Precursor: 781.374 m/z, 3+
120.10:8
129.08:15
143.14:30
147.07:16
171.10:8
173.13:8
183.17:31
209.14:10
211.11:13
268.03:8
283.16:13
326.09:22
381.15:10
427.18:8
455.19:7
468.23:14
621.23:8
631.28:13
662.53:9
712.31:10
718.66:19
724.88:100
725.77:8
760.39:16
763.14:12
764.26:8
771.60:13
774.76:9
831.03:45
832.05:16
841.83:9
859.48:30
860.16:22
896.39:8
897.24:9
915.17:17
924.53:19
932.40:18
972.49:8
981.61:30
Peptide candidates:
* GLPLDEGPGKSTEETAEYSSFK (prob. 0.99)
Modified residues: none; Calculated monoisotopic mass: 2341.0962 Da; Backbone bonds with an ion: 10 of 21; Measured neutral mass: 2341.100 Da; Order not shown by the fragments: G1-L2, L4-E6, P8-E14, T15-A16, S20-F21
Peak labels: {"147.07": "y1", "381.15": "y3", "468.23": "y4", "631.28": "y5", "760.39": "y6", "932.40": "y8", "831.03": "y15++", "859.48": "y16++", "724.88": "y20+++", "171.10": "b2", "268.03": "b3", "129.08": "y1-H2O", "143.14": "a2", "981.61": "b19++ or y18++", "120.10": "Imm-F"}

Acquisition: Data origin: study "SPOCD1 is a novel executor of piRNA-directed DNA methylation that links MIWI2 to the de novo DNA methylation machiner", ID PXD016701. The sample was prepared from Mus musculus. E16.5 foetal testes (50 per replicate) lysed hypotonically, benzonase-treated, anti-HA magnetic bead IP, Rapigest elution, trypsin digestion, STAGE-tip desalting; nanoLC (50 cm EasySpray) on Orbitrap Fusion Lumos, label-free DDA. Sample details: material: foetal testis; time: embryonic day 16.5; genotype: Spocd1 HA-tagged (Spocd1HA/+); treatment: benzonase; extract: anti-HA immunoprecipitation. Digestion protease: trypsin. The spectra come from Orbitrap Fusion Lumos, and fragmentation was by HCD. Fragment m/z values are accurate only to about 0.5.